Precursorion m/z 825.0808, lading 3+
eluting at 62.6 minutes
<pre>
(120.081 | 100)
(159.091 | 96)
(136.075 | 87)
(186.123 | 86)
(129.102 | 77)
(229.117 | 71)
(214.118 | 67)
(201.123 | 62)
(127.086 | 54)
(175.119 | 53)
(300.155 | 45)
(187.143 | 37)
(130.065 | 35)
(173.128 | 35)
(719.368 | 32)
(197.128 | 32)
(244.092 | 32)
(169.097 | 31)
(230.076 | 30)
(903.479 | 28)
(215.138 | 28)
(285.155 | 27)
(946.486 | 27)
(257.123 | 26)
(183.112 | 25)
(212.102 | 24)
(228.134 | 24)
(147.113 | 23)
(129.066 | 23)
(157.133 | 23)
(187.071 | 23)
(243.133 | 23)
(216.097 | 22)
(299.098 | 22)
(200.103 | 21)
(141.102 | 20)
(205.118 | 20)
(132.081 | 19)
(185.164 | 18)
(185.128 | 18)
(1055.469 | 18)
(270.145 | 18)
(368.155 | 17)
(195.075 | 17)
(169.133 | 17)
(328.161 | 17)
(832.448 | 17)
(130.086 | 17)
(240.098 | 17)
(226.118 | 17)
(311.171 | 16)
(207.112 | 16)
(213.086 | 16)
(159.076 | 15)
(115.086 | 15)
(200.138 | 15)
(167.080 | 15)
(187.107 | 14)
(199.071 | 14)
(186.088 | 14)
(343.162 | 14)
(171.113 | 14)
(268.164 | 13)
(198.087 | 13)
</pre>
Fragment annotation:
205.118	y2 +VS
214.118	b2 +NV
285.155	b3 +A
187.107	y2-H2O
186.123	a2
Top hit: NVAQQQAGGAADQLSSLSLNDSLVS [tentative]

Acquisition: Proteolysis was carried out with trypsin. The method of fragmentation was HCD.